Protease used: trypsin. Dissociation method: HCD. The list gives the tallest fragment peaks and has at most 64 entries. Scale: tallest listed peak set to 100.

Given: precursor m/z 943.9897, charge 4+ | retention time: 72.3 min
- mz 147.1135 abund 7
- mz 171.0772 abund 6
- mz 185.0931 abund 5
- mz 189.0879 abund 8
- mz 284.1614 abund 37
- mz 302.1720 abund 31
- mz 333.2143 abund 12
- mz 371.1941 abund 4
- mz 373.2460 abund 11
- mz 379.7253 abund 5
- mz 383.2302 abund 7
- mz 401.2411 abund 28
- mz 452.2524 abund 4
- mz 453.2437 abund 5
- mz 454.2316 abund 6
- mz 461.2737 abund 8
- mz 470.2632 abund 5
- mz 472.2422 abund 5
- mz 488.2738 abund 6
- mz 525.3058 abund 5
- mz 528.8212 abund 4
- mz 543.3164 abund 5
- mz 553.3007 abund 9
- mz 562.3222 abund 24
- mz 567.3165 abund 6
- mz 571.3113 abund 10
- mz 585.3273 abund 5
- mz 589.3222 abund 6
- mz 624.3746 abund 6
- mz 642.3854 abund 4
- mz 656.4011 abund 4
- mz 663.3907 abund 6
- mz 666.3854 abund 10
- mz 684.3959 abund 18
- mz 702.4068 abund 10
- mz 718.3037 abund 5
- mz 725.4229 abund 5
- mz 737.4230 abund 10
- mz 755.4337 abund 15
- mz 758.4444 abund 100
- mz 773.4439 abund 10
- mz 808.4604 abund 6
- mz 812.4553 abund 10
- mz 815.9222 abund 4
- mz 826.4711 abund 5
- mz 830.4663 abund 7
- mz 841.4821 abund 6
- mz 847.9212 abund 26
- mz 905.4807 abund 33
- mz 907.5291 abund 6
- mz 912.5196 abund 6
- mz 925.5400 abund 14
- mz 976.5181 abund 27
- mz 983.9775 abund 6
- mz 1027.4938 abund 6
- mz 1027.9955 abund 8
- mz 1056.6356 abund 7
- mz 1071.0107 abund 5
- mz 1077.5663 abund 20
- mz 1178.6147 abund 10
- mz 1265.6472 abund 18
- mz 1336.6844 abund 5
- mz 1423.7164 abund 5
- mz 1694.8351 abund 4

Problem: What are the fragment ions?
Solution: 147.1135 is y1+ +K | 333.2143 is y3+ +SV | 461.2737 is y4+ +Q | 562.3222 is y5+ +T | 758.4444 is y7+ +PV | 379.7253 is y7++ | 905.4807 is y8+ +M(ox) | 453.2437 is y8++ | 976.5181 is y9+ +A | 1077.5663 is y10+ +T | 1178.6147 is y11+ +T | 1265.6472 is y12+ +S | 1336.6844 is y13+ +A | 1423.7164 is y14+ +S | 1694.8351 is y17+ +PSS | 847.9212 is y17++ | 983.9775 is y20++ +GTN | 1027.4938 is y21++ +S | 1071.0107 is y22++ +S | 189.0879 is b2+ +TS | 302.1720 is b3+ +L | 401.2411 is b4+ +V | 488.2738 is b5+ +S | 589.3222 is b6+ +T | 702.4068 is b7+ +I | 773.4439 is b8+ +A | 830.4663 is b9+ +G | 1056.6356 is b11+ +IL | 841.4821 is y8-CH4SO+ | 912.5196 is y9-CH4SO+ | 815.9222 is y17-CH4SO++ | 171.0772 is b2-H2O+ | 284.1614 is b3-H2O+ | 383.2302 is b4-H2O+ | 470.2632 is b5-H2O+ | 571.3113 is b6-H2O+ | 684.3959 is b7-H2O+ | 755.4337 is b8-H2O+ | 812.4553 is b9-H2O+ | 925.5400 is b10-H2O+ | 373.2460 is a4+ | 185.0931 is int. PS | 1027.9955 is y21++ isotope

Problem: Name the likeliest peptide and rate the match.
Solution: TSLVSTIAGILSTVTTSSSGTNPSSSASTTAM(ox)PVTQSVK
Assignment confidence: confident
Next best: none in contention

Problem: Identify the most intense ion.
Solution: The annotation at m/z 758.4444 is y7+, which stands for the last 7 residues (PVTQSVK), charge 1+.

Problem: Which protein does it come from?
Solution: Vascular endothelial zinc finger 1 (VEZF1, Q14119), residues 126 to 164.

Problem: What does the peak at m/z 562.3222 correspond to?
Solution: The signal at m/z 562.3222 is annotated y5+: the last 5 residues (TQSVK), charge 1+.